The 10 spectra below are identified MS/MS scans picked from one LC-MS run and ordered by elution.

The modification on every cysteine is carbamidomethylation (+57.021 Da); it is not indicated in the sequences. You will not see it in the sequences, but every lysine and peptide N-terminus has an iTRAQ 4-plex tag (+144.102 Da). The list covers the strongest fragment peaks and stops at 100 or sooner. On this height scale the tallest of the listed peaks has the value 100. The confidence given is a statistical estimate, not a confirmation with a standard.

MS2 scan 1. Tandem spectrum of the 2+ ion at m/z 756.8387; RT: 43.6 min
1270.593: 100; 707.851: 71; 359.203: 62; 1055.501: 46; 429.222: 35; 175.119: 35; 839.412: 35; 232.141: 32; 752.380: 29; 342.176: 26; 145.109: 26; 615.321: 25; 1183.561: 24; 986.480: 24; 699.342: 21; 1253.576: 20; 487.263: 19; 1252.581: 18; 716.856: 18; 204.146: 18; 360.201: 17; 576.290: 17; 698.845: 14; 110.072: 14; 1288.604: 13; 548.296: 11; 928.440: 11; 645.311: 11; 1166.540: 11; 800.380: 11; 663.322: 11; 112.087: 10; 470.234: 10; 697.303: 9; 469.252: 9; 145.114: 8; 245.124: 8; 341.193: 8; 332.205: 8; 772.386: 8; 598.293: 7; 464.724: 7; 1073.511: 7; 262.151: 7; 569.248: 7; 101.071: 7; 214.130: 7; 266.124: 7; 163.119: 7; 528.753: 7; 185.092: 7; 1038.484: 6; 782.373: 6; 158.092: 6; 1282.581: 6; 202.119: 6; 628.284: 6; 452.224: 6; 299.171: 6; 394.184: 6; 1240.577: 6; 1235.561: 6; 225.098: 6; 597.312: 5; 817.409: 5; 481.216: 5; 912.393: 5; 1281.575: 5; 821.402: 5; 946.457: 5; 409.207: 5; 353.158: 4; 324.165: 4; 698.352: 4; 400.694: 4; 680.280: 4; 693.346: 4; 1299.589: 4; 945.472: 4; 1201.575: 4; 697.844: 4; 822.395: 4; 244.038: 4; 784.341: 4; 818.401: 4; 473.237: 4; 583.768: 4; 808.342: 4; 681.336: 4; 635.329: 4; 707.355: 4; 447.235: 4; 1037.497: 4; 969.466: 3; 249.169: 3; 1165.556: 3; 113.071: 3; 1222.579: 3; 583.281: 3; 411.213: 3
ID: SQS[+79.9663]FSHQQPSR
Match probability: 98%
Other contenders: nothing close
Modified residues: phosphorylation on S3
Explained intensity: 61%
Bonds covered: 10 of 10
Fragment assignments:
- 101.071: Imm-Q
- 110.072: Imm-H
- 112.087: Imm-R-NH3
- 145.109: cleaved tag
- 158.092: y1-NH3
- 175.119: y1
- 185.092: PS internal
- 204.146: a1
- 225.098: SH internal
- 232.141: b1
- 245.124: y2-NH3
- 262.151: y2
- 266.124: HQ internal
- 332.205: a2
- 341.193: y3-H2O
- 342.176: y3-NH3
- 353.158: SHQ internal
- 359.203: y3
- 360.201: b2
- 394.184: HQQ internal
- 400.694: b6-H3PO4^2
- 429.222: b3-H3PO4
- 464.724: b7-H3PO4^2
- 469.252: y4-H2O
- 470.234: y4-NH3
- 481.216: SHQQ internal
- 487.263: y4
- 528.753: b8-H3PO4^2
- 576.290: b4-H3PO4
- 597.312: y5-H2O
- 598.293: y5-NH3
- 615.321: y5
- 663.322: b5-H3PO4
- 707.851: parent-H3PO4^2
- 752.380: y6
- 800.380: b6-H3PO4
- 821.402: y7-H2O
- 839.412: y7
- 928.440: b7-H3PO4
- 986.480: y8
- 1055.501: y9-H3PO4
- 1183.561: y10-H3PO4
- 1240.577: b10-H3PO4

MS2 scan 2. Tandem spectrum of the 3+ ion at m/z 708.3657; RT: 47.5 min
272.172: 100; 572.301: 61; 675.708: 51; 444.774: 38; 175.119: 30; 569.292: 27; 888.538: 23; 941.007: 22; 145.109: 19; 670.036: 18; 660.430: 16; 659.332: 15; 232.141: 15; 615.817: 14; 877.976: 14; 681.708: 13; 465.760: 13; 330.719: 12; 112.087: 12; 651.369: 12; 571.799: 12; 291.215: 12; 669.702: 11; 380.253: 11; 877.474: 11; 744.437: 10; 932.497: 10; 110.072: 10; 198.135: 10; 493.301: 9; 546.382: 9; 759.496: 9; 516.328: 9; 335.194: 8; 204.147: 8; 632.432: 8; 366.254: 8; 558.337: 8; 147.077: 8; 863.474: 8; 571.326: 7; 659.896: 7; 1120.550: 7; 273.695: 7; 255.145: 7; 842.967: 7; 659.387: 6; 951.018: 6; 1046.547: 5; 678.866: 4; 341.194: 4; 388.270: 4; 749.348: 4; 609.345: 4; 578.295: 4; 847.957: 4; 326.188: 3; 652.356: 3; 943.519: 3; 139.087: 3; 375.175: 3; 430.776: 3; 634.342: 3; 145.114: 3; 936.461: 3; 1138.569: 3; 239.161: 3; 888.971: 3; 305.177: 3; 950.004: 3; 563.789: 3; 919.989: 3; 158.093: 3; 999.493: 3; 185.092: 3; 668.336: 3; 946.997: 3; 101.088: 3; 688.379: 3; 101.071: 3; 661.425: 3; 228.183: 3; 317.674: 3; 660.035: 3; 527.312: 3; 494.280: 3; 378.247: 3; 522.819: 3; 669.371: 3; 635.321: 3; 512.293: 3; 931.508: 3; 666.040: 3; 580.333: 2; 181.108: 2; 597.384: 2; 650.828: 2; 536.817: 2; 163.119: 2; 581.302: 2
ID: SVGKVEPSSQSPGRS[+79.9663]PR
Match probability: 98%
Other contenders: nothing close
Modified residues: phosphorylation on S15
Explained intensity: 53%
Bonds covered: 11 of 16
Fragment assignments:
- 101.071: Imm-Q
- 112.087: Imm-R-NH3
- 145.109: cleaved tag
- 158.093: y1-NH3
- 175.119: y1
- 185.092: PS internal
- 204.147: a1
- 232.141: b1
- 255.145: y2-NH3
- 272.172: y2
- 326.188: y6-H3PO4^2
- 330.719: b4^2
- 341.194: y3-H3PO4
- 375.175: y6^2
- 380.253: b5^2
- 444.774: b6^2
- 493.301: b7^2
- 536.817: b8^2
- 558.337: GKVE internal
- 569.292: y11-H3PO4^2
- 571.326: b9-H2O^2
- 580.333: b9^2
- 632.432: a4
- 651.369: y6-H3PO4
- 660.430: b4
- 675.708: parent-H3PO4^3
- 749.348: y6
- 759.496: b5
- 842.967: b14^2
- 847.957: y15-H3PO4^2
- 877.474: b15-H3PO4^2
- 877.976: b15-H3PO4^2 13C
- 888.538: b6

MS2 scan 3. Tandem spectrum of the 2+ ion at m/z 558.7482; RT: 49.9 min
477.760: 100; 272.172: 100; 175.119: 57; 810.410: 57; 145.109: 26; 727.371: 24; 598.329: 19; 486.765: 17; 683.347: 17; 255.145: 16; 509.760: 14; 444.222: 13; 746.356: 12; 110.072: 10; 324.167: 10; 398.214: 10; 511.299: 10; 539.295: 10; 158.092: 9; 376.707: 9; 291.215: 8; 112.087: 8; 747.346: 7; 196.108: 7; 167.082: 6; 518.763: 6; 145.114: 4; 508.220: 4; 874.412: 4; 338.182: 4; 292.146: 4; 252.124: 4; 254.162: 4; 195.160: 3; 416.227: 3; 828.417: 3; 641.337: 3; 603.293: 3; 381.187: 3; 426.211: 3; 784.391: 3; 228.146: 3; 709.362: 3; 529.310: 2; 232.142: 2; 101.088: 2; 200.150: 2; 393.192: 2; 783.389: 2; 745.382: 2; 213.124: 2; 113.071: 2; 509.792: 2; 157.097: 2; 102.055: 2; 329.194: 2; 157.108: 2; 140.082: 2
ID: M[+15.9949]ESLGS[+79.9663]PR
Match probability: 98%
Other contenders: nothing close
Modified residues: oxidation on M1 and phosphorylation on S6
Explained intensity: 50%
Bonds covered: 4 of 7
Fragment assignments:
- 102.055: Imm-E
- 112.087: Imm-R-NH3
- 145.109: cleaved tag
- 157.108: y1-H2O
- 158.092: y1-NH3
- 175.119: y1
- 254.162: y2-H2O
- 255.145: y2-NH3
- 272.172: y2
- 292.146: b1
- 393.192: a2
- 398.214: y4-H3PO4
- 444.222: b3-CH4SO
- 508.220: b3
- 509.760: parent-H3PO4^2
- 511.299: y5-H3PO4
- 598.329: y6-H3PO4
- 603.293: b4-H2O
- 727.371: y7-H3PO4
- 747.346: b6-H3PO4

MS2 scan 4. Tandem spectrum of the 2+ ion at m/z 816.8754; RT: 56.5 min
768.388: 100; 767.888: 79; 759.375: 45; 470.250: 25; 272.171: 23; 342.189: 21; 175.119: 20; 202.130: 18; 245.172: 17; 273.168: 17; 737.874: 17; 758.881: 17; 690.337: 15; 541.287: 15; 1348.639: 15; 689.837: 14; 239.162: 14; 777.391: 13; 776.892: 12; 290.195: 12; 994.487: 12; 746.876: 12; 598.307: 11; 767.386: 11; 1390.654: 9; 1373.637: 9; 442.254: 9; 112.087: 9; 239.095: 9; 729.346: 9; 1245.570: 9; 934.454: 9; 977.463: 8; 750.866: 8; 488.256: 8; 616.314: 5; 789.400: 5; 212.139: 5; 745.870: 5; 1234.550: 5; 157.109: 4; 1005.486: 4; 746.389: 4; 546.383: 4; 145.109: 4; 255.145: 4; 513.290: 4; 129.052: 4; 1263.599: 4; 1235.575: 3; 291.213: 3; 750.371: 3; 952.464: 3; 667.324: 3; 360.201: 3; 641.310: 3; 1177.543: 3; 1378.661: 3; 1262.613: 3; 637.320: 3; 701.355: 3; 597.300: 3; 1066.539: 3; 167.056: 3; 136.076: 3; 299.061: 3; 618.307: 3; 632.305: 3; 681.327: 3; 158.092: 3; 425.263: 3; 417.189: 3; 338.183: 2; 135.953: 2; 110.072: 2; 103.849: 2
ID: GAS[+79.9663]QAGMTGYGRPR
Match probability: 99%
Other contenders: nothing close
Modified residues: phosphorylation on S3
Explained intensity: 53%
Bonds covered: 6 of 13
Fragment assignments:
- 112.087: Imm-R-NH3
- 136.076: Imm-Y
- 145.109: cleaved tag
- 157.109: y1-H2O
- 158.092: y1-NH3
- 175.119: y1
- 202.130: b1
- 245.172: a2
- 255.145: y2-NH3
- 272.171: y2
- 273.168: b2
- 342.189: b3-H3PO4
- 470.250: b4-H3PO4
- 541.287: b5-H3PO4
- 597.300: y11^2
- 598.307: b6-H3PO4
- 632.305: b12-H3PO4^2
- 667.324: y13-H3PO4^2
- 729.346: b7-H3PO4
- 767.888: parent-H3PO4^2
- 768.388: parent-H3PO4^2 13C
- 789.400: y7-NH3
- 977.463: y9-NH3
- 994.487: y9
- 1262.613: y12-H3PO4
- 1263.599: b12-H3PO4

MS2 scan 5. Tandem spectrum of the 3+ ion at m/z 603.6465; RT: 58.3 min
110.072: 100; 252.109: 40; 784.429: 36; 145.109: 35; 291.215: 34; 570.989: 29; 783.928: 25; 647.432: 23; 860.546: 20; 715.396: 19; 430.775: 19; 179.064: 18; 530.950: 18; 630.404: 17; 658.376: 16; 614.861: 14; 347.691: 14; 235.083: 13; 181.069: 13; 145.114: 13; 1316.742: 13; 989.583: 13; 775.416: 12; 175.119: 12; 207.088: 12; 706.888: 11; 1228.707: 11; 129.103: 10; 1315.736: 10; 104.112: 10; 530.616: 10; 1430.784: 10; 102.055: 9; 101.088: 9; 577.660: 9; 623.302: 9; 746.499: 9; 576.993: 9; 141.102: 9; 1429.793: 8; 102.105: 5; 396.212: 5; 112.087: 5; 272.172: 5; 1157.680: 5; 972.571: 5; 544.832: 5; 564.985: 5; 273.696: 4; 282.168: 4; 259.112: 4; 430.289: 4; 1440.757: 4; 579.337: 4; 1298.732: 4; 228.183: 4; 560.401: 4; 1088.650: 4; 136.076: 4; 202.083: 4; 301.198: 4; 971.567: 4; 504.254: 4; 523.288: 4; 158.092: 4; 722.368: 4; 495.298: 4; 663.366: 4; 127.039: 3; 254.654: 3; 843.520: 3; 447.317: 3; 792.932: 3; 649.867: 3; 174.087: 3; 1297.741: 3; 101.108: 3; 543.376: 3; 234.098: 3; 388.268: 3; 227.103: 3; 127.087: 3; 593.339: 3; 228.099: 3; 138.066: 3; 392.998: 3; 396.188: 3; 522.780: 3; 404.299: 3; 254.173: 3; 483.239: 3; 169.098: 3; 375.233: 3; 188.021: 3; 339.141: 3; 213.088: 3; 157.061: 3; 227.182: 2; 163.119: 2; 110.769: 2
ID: HNSAS[+79.9663]VENVSLRK
Match probability: 98%
Other contenders: nothing close
Modified residues: phosphorylation on S5
Explained intensity: 52%
Bonds covered: 11 of 12
Fragment assignments:
- 102.055: Imm-E
- 110.072: Imm-H
- 112.087: Imm-R-NH3
- 145.109: cleaved tag
- 174.087: NS-CO internal
- 202.083: NS internal
- 254.173: a1
- 282.168: b1
- 291.215: y1
- 396.212: b2
- 430.289: y2-NH3
- 430.775: y6^2
- 447.317: y2
- 483.239: b3
- 495.298: y7^2
- 543.376: y3-NH3
- 544.832: y8^2
- 560.401: y3
- 570.989: parent-H3PO4^3
- 579.337: y9-H3PO4^2
- 614.861: y10-H3PO4^2
- 623.302: b5-H3PO4
- 630.404: y4-NH3
- 647.432: y4
- 658.376: y11-H3PO4^2
- 715.396: y12-H3PO4^2
- 722.368: b6-H3PO4
- 746.499: y5
- 843.520: y6-NH3
- 860.546: y6
- 971.567: y7-H2O
- 972.571: y7-NH3
- 989.583: y7
- 1088.650: y8
- 1157.680: y9-H3PO4
- 1228.707: y10-H3PO4
- 1315.736: y11-H3PO4
- 1316.742: y11-H3PO4 13C
- 1429.793: y12-H3PO4

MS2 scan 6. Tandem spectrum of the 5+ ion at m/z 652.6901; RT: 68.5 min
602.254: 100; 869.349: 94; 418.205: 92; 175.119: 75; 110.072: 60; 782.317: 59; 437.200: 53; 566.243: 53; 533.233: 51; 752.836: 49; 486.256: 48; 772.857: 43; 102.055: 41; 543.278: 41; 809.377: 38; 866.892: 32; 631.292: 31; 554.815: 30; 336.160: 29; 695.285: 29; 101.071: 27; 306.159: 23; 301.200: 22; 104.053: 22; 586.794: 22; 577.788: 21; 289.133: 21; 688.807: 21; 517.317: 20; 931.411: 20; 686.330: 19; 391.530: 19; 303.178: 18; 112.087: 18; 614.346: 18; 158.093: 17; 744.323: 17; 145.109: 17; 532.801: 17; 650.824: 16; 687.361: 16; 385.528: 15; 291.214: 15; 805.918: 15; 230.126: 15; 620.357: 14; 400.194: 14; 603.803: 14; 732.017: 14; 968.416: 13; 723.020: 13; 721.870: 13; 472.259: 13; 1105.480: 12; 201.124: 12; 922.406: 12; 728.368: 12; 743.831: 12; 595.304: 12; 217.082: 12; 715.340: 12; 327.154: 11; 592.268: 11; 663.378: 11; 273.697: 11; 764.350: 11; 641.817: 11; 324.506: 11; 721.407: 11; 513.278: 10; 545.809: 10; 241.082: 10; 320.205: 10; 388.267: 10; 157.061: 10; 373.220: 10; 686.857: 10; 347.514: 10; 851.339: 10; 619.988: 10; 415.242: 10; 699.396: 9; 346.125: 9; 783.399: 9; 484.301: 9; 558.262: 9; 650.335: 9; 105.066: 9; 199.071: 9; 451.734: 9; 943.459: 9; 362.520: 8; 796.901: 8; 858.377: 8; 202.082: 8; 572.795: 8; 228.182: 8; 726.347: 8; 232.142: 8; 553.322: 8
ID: GTDDS[+79.9663]PKNSQEDLQDRHVSSEEMMR
Match probability: 98%
Other contenders: nothing close
Modified residues: phosphorylation on S5
Explained intensity: 68%
Bonds covered: 19 of 24
Fragment assignments:
- 101.071: Imm-Q
- 102.055: Imm-E
- 104.053: Imm-M
- 110.072: Imm-H
- 112.087: Imm-R-NH3
- 145.109: cleaved tag
- 158.093: y1-NH3
- 175.119: y1
- 199.071: TD-H2O internal
- 202.082: NS internal
- 217.082: TD internal
- 289.133: y2-NH3
- 303.178: b2
- 306.159: y2
- 346.125: SEE internal
- 400.194: b3-H2O
- 418.205: b3
- 437.200: y3
- 484.301: PKN internal
- 486.256: b7-H3PO4^2
- 513.278: LQDR internal
- 533.233: b4
- 543.278: b8-H3PO4^2
- 566.243: y4
- 586.794: b9-H3PO4^2
- 592.268: b8^2
- 602.254: b5-H3PO4
- 631.292: y10^2
- 650.824: b10-H3PO4^2
- 688.807: y11^2
- 695.285: y5
- 699.396: PKNSQ internal
- 715.340: b11-H3PO4^2
- 743.831: y12-H2O^2
- 744.323: y12-NH3^2
- 752.836: y12^2
- 772.857: b12-H3PO4^2
- 782.317: y6
- 809.377: y13^2
- 851.339: y7-H2O
- 858.377: y14-NH3^2
- 866.892: y14^2
- 869.349: y7
- 922.406: y15-H2O^2
- 931.411: y15^2
- 968.416: y8
- 1105.480: y9

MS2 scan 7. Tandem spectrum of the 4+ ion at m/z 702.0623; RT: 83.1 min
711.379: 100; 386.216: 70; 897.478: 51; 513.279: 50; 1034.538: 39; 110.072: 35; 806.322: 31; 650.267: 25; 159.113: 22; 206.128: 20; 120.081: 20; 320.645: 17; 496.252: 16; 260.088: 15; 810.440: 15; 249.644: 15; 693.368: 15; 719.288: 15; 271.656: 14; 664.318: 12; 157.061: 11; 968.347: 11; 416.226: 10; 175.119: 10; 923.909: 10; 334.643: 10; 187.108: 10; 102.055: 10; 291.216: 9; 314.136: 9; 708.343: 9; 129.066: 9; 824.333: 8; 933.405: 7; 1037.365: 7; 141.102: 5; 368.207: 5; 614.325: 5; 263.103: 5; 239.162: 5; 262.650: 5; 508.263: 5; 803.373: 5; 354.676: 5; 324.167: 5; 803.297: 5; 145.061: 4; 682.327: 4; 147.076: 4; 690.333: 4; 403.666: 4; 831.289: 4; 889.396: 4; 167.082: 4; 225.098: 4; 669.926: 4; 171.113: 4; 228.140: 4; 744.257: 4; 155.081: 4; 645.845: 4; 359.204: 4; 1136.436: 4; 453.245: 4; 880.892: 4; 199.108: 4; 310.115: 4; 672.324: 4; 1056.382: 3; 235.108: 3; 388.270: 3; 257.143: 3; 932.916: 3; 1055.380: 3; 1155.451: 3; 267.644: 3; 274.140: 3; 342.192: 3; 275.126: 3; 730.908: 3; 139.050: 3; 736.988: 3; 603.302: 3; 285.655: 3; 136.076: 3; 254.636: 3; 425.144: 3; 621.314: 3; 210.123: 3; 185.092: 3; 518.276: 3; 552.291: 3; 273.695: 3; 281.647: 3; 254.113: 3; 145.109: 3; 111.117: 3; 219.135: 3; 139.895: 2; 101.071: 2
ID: ATS[+79.9663]PSSSVSGDFDDGHHSVPTPGPSR
Match probability: 90%
Other contenders: AT[+79.9663]SPSSSVSGDFDDGHHSVPTPGPSR 10%
Same sequence; the site is what is uncertain.
Modified residues: phosphorylation on S3
Explained intensity: 62%
Bonds covered: 13 of 25
Fragment assignments, assuming the first:
- 110.072: Imm-H
- 120.081: Imm-F
- 145.061: SG internal
- 145.109: cleaved tag
- 155.081: PG internal
- 159.113: SV-CO internal
- 167.082: PS-H2O internal
- 171.113: PT-CO internal
- 175.119: y1
- 185.092: PS internal
- 187.108: SV internal
- 199.108: PT internal
- 225.098: HS internal
- 235.108: DF-CO internal
- 257.143: y5^2
- 260.088: SGD internal
- 263.103: DF internal
- 274.140: SSV internal
- 275.126: HH internal
- 310.115: DGH internal
- 324.167: HSV internal
- 359.204: y3
- 386.216: b3-H3PO4
- 416.226: y4
- 425.144: DDGH internal
- 496.252: y5-NH3
- 513.279: y5
- 614.325: y6
- 650.267: b5-H2O
- 672.324: y13^2
- 693.368: y7-H2O
- 711.379: y7
- 803.373: y15^2
- 810.440: y8
- 824.333: b7-H2O
- 880.892: y17-NH3^2
- 889.396: y17^2
- 897.478: y9
- 923.909: y18-H2O^2
- 932.916: y18^2
- 1034.538: y10

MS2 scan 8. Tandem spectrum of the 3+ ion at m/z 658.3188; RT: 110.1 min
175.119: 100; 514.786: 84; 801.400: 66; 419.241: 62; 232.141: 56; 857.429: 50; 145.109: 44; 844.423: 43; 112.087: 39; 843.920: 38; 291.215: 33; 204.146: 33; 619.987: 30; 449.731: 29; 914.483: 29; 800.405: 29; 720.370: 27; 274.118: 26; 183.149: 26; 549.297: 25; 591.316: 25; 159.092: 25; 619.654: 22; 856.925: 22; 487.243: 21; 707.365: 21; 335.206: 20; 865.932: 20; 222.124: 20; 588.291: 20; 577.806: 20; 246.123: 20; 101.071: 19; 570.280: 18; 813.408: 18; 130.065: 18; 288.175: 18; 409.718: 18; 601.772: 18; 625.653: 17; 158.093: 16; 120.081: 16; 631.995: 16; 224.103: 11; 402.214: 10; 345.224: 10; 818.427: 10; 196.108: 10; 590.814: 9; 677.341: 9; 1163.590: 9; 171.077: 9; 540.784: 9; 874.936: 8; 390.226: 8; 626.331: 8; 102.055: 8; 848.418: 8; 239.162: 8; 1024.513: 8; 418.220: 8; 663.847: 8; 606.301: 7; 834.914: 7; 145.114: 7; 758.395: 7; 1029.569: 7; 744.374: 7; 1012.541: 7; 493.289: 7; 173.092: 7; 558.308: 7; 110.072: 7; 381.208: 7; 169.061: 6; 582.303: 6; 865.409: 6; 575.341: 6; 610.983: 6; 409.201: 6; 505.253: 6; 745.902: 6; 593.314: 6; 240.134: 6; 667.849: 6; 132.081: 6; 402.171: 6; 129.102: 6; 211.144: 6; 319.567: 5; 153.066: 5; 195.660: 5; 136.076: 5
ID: SWSTATS[+79.9663]PLGGERPFR
Match probability: 95%
Other contenders: nothing close
Modified residues: phosphorylation on S7
Explained intensity: 50%
Bonds covered: 11 of 15
Fragment assignments:
- 102.055: Imm-E
- 112.087: Imm-R-NH3
- 120.081: Imm-F
- 145.109: cleaved tag
- 158.093: y1-NH3
- 159.092: Imm-W
- 173.092: TA internal
- 175.119: y1
- 183.149: PL-CO internal
- 204.146: a1
- 211.144: PL internal
- 232.141: b1
- 246.123: WS-CO internal
- 274.118: WS internal
- 288.175: y4^2
- 381.208: y6^2
- 390.226: a2
- 402.214: y3-NH3
- 409.718: y7^2
- 418.220: b2
- 419.241: y3
- 487.243: b3-H2O
- 505.253: b3
- 514.786: y9^2
- 549.297: y10-H3PO4^2
- 575.341: y4
- 588.291: b4-H2O
- 606.301: b4
- 677.341: b5
- 744.374: y6-NH3
- 801.400: y7-NH3
- 818.427: y7
- 914.483: y8-NH3

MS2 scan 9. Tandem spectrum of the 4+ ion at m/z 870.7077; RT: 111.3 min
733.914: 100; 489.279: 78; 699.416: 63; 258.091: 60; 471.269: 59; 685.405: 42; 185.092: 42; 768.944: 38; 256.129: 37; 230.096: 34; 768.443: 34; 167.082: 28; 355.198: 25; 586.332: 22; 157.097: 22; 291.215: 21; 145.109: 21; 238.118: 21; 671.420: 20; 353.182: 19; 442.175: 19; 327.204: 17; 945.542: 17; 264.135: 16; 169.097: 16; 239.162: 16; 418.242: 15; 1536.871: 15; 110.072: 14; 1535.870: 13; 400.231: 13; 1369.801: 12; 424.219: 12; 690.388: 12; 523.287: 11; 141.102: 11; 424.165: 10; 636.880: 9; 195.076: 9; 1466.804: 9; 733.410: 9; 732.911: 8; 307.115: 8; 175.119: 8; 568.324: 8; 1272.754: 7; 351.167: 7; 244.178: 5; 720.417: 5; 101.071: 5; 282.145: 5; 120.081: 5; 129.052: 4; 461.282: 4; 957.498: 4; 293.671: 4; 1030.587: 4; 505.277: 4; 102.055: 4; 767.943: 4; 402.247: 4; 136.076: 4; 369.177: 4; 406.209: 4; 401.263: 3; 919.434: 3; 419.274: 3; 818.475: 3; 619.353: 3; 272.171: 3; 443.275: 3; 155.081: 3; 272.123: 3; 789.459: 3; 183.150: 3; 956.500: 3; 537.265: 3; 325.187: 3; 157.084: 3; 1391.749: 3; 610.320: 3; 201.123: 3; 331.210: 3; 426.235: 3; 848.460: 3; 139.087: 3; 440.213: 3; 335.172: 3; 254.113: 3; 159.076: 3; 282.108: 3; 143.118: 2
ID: VSSAPIPCPSPSPAPSAVPS[+79.9663]PPKNVAAEQK
Match probability: 98%
Other contenders: nothing close
Modified residues: phosphorylation on S20
Explained intensity: 59%
Bonds covered: 14 of 29
Fragment assignments:
- 101.071: Imm-Q
- 102.055: Imm-E
- 145.109: cleaved tag
- 238.118: SAP-H2O internal
- 244.178: b1
- 254.113: SPS-H2O internal
- 256.129: SAP internal
- 264.135: PSP-H2O internal
- 272.123: SPS internal
- 282.145: PSP internal
- 291.215: y1
- 331.210: b2
- 353.182: PSPA internal
- 355.198: PSAV internal
- 369.177: PSPS internal
- 400.231: b3-H2O
- 401.263: y2-H2O
- 402.247: y2-NH3
- 418.242: b3
- 419.274: y2
- 424.219: PAPSA internal
- 442.175: PCPS internal
- 461.282: a4
- 471.269: b4-H2O
- 489.279: b4
- 523.287: PAPSAV internal
- 537.265: PSPSPA internal
- 568.324: b5-H2O
- 586.332: b5
- 619.353: y4
- 636.880: y9^2
- 671.420: a6
- 685.405: y10^2
- 690.388: y5
- 699.416: b6
- 768.443: y12-H3PO4^2
- 768.944: y12-H3PO4^2 13C
- 789.459: y6
- 945.542: y16-H3PO4^2
- 956.500: b8
- 1272.754: y9
- 1369.801: y10
- 1535.870: y12-H3PO4
- 1536.871: y12-H3PO4 13C

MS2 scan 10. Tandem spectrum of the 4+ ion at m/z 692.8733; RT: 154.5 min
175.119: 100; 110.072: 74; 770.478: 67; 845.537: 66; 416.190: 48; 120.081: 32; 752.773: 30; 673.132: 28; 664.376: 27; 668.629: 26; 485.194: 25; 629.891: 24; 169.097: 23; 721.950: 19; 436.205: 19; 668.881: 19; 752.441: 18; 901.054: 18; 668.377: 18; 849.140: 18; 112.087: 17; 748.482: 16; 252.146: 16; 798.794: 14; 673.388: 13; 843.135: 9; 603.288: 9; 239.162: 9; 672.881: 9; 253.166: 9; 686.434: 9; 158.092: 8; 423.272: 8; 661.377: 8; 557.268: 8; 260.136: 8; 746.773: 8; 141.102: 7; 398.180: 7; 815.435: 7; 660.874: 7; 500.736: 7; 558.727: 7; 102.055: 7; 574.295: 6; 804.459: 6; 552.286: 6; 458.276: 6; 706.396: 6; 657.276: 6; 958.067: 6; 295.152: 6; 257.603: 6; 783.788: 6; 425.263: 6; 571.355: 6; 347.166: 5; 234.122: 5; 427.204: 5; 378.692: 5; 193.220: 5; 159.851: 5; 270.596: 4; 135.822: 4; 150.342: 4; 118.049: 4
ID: DSS[+79.9663]PSRDFLPALGSLRPPIIIHR
Match probability: 95%
Other contenders: nothing close
Modified residues: phosphorylation on S3
Explained intensity: 69%
Bonds covered: 14 of 22
Fragment assignments:
- 110.072: Imm-H
- 112.087: Imm-R-NH3
- 120.081: Imm-F
- 141.102: PA-CO internal
- 158.092: y1-NH3
- 169.097: PA internal
- 175.119: y1
- 260.136: b1
- 295.152: y2-NH3
- 347.166: b2
- 378.692: b6-H3PO4^2
- 416.190: b3-H3PO4
- 423.272: y7^2
- 425.263: y3
- 436.205: b7-H3PO4^2
- 485.194: b7^2
- 558.727: b8^2
- 603.288: PSRDF internal
- 629.891: y11^2
- 668.377: parent-H3PO4^4
- 668.629: parent-H3PO4^4 13C
- 668.881: parent-H3PO4^4 13C2
- 686.434: y12^2
- 721.950: y13^2
- 748.482: y6
- 752.441: y20^3
- 752.773: y20^3 13C
- 770.478: y14^2
- 845.537: y7
- 958.067: y17^2

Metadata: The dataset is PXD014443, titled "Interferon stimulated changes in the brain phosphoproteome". The sample was taken from Mus musculus. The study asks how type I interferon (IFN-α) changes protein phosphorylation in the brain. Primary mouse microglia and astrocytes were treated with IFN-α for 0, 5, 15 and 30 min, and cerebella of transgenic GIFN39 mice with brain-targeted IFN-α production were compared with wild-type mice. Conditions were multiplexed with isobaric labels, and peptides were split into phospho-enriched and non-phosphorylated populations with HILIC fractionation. Sample details: material: primary astrocytes; extract: singly phosphorylated peptides; fraction: 2. The proteins underwent trypsin digestion. Which instrument? Q Exactive.